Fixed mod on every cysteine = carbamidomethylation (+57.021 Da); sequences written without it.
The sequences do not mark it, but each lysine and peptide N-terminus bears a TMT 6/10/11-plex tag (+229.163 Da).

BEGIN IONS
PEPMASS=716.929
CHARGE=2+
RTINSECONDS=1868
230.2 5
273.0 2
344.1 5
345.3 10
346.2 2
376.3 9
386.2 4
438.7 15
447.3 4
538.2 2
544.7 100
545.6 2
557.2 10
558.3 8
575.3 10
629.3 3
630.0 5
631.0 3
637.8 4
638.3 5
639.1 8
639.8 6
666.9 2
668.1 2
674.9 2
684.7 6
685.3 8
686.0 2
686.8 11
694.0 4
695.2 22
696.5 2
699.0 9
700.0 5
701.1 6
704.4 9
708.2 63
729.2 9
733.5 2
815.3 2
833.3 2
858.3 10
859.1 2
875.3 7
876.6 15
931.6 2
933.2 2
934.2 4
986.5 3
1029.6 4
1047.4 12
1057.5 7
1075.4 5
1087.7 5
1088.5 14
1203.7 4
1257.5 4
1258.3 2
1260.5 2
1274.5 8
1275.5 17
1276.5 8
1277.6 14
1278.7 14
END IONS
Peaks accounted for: 376.3 is y1; 386.2 is b1; 447.3 is y2; 557.2 is y3-H2O; 575.3 is y3; 704.4 is y4; 708.2 is prec-H2O++; 729.2 is b4; 858.3 is b5; 986.5 is b6; 1047.4 is y7; 1057.5 is b7
What it could be:
1. RLTEEQAK: 0.99
Elemental formula: C56[13C]8H111N15[15N]2O19
Calculated mass: 1431.8451 Da
Bond coverage: 5 of 7
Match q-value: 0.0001
Protein match: Disks large homolog 2 (Dlg2, Q91XM9)
Position in protein: 792-799
Species: Mus musculus
Measured neutral mass: 1431.843 Da
Order not shown by the fragments: L2-E4

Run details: The sample analysed here came from Mus musculus. Hippocampus lysis, trypsin digestion, TMT 10-plex labelling, pooling, C18 cleanup, sequential TiO2/Fe-NTA phosphoenrichment (flow-through for total proteome), high-pH reversed-phase fractionation; DDA on Orbitrap Eclipse with HCD MS2 or SPS MS3. Digest: trypsin. Instrument and fragmentation method: Orbitrap Eclipse, CID. Fragment m/z values are accurate only to about 0.5.